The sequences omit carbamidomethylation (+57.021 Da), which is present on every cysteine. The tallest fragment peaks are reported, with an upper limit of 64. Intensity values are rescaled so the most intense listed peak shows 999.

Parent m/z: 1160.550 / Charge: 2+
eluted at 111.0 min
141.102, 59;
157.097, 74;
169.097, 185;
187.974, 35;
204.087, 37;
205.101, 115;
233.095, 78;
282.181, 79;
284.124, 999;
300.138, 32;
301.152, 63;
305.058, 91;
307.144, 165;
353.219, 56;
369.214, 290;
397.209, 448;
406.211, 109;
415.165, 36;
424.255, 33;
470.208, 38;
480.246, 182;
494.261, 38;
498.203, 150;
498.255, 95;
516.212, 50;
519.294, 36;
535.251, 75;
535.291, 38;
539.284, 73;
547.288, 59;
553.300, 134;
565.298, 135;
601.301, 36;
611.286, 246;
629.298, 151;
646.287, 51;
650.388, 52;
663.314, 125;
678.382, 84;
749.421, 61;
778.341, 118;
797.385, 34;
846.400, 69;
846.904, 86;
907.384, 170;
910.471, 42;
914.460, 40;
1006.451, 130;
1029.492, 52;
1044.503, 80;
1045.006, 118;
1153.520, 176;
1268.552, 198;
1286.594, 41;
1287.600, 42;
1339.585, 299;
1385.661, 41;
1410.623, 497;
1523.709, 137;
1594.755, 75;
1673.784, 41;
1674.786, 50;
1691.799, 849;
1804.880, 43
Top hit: TMPADLPAIAADFVEDQEVCK - 99%
Modifications: only the fixed ones
Chemical formula: C100H158N24O35S2
Calculated mass: 2319.0763 Da
Protein: Albumin (Alb, P07724)
Position in protein: 321-341
Measured neutral mass: 2319.085 Da
Fragment annotation: int PA-CO = 141.102; int PA = 169.097; a2 = 205.101; b2 = 233.095; int LPA = 282.181; int PAD = 284.124; int MPA = 300.138; y2 = 307.144; int PAIA = 353.219; int PADL = 397.209; y3 = 406.211; int MPAD = 415.165; int PAIAA = 424.255; int PADLP = 494.261; b5-H2O = 498.203; b5 = 516.212; y4 = 535.251; int PAIAAD = 539.284; int PADLPA = 565.298; a6 = 601.301; b6-H2O = 611.286; b6 = 629.298; y5-NH3 = 646.287; y5 = 663.314; y6 = 778.341; b8 = 797.385; y15++ = 846.400; y15++ M+1 = 846.904; y7 = 907.384; b9 = 910.471; y8 = 1006.451; y19++ = 1044.503; y19++ M+1 = 1045.006; y9 = 1153.520; y10 = 1268.552; y11 = 1339.585; y12 = 1410.623; y13 = 1523.709; y14 = 1594.755; y15-H2O = 1673.784; y15-H2O M+1 = 1674.786; y15 = 1691.799; y16 = 1804.880

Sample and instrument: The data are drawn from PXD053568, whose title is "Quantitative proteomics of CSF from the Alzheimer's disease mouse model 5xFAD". The sample originates from Mus musculus. Experimental condition: material: cerebrospinal fluid. Proteins were cut into peptides with trypsin. Instrument and fragmentation method: Q Exactive HF, HCD.